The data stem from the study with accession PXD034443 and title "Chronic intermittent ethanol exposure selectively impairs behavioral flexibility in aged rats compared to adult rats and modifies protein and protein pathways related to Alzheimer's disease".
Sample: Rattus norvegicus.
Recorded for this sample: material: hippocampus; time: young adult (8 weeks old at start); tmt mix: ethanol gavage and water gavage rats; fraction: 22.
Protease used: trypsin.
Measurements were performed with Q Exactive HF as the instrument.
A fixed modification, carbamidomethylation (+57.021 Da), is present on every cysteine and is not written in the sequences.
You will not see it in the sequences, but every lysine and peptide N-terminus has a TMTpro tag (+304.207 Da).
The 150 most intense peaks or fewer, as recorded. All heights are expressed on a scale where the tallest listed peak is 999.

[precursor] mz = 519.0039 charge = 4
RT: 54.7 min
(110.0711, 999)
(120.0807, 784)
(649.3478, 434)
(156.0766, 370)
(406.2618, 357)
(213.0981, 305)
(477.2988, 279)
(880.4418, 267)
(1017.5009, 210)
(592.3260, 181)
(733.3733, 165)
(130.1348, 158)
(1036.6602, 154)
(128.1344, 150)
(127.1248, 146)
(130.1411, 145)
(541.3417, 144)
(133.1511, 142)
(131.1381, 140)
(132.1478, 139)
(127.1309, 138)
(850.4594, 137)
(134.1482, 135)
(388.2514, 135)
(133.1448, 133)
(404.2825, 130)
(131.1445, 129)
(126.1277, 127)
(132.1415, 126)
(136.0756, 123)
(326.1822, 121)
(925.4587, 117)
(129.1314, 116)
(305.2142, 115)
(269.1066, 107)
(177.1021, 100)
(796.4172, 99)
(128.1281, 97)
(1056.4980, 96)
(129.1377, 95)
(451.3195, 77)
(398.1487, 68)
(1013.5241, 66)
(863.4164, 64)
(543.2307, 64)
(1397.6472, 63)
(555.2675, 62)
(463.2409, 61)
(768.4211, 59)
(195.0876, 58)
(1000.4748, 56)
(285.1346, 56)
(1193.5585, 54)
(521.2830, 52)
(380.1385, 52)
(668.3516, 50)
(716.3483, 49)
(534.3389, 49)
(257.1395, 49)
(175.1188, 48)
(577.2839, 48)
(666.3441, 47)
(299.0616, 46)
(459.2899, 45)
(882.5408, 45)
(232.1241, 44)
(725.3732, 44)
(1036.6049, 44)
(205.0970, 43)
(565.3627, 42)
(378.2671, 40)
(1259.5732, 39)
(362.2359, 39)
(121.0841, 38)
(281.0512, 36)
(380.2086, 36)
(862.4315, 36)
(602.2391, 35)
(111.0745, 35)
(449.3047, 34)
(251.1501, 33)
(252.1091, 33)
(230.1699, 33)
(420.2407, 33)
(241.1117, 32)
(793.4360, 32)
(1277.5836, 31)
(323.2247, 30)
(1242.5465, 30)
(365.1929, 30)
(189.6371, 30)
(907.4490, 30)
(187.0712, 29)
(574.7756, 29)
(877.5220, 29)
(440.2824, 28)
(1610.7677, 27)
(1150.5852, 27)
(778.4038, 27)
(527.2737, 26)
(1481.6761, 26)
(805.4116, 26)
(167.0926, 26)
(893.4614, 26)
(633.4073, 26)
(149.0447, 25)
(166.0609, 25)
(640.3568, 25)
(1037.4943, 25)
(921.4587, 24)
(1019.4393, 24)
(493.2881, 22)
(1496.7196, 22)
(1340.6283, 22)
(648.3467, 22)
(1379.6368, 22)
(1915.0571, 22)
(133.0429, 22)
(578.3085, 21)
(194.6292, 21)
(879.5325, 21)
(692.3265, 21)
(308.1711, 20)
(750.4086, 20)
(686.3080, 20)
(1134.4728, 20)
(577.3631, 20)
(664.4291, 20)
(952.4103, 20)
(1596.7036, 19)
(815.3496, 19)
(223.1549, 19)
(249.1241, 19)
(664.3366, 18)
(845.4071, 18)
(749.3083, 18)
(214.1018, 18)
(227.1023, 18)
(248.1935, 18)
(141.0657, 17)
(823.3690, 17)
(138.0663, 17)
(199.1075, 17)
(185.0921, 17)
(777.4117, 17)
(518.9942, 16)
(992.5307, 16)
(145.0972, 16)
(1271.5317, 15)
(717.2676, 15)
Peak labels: y1 = 156.0766, y2 = 213.0981, y3 = 326.1822, y4 = 463.2409, y4^2+ = 232.1241, y5 = 577.2839, y7 = 733.3733, y8 = 880.4418, y9 = 1017.5009, y10^2+ = 574.7756, y11 = 1277.5836, y13 = 1481.6761, y14 = 1596.7036, b1 = 406.2618, b2 = 477.2988, b3 = 592.3260, b4 = 649.3478, b5 = 796.4172, b6 = 925.4587, b7 = 1056.4980, b8 = 1193.5585, b9 = 1340.6283, b10 = 1397.6472, b11 = 1496.7196, b12 = 1610.7677, y1-18 = 138.0663, y2-18 = 195.0876, y3-18 = 308.1711, y7-17 = 716.3483, y8-17 = 863.4164, y9-17 = 1000.4748, y11-18 = 1259.5732, b2-18 = 459.2899, b5-18 = 778.4038, b6-18 = 907.4490, b10-18 = 1379.6368, a1 = 378.2671, a2 = 449.3047, a5 = 768.4211, GF-28 internal = 177.1021, AD internal = 187.0712, GF internal = 205.0970, HL-28 internal = 223.1549, MH-28 internal = 241.1117, HL internal = 251.1501, NH internal = 252.1091, HF-28 internal = 257.1395, MH internal = 269.1066, HF internal = 285.1346, NHL internal = 365.1929, EMH-18 internal = 380.1385, EMH internal = 398.1487, imm(H) = 110.0711, imm(F) = 120.0807, intact tag = 305.2142, reporter = 126.1277, reporter = 127.1248, reporter = 127.1309, reporter = 128.1281, reporter = 128.1344, reporter = 129.1314, reporter = 129.1377, reporter = 130.1348, reporter = 130.1411, reporter = 131.1381, reporter = 131.1445, reporter = 132.1415, reporter = 132.1478, reporter = 133.1448, reporter = 133.1511, reporter = 134.1482, imm(H) isotope = 111.0745, imm(F) isotope = 121.0841, y2 isotope = 214.1018
Candidate peptides:
1. TADGFEMHFGVNHLGH (99%)
Mods: only the fixed ones | Formula: C86[13C]7H134N24[15N]2O26S | Intensity explained: 75% | Bond coverage: 15 of 15 | Measured neutral mass: 2071.986 Da | Stretches of unproven order: none